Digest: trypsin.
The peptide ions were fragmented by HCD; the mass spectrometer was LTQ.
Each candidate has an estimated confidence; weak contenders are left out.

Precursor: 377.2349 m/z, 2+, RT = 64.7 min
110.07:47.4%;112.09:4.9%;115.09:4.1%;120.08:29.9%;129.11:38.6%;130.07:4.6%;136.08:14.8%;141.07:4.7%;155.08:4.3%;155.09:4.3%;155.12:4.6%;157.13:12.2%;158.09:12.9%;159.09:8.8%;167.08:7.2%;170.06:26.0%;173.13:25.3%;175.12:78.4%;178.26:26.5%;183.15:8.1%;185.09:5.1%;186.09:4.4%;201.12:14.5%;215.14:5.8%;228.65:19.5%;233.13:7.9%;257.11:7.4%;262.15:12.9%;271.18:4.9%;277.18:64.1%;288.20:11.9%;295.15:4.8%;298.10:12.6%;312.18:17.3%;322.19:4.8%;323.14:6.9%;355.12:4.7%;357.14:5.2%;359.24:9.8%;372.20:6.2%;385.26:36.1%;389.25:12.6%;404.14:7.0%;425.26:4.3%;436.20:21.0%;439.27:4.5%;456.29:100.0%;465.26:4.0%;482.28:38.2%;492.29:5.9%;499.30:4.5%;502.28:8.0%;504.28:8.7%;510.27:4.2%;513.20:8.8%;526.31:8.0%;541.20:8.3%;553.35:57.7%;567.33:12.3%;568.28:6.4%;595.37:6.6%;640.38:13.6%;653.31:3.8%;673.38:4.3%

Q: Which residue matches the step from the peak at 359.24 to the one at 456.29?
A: Delta = 97.05; match: proline (P) (residue mass 97.05).

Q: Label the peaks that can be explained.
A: 112.09 is imm. R-17, 158.09 is y(1)-17, 167.08 is int. SP-18, 173.13 is a(2), 175.12 is y(1), 185.09 is int. SP, 201.12 is b(2), 228.65 is y(4)^2, 271.18 is y(2)-17, 277.18 is y(5)^2, 288.20 is y(2), 312.18 is y(6)-17^2, 359.24 is y(3), 439.27 is y(4)-17, 456.29 is y(4), 553.35 is y(5), 640.38 is y(6)

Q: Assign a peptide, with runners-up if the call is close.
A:
  LSPPALR - very strong

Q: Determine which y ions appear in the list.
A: y1, y2, y3, y4, y5 and y6.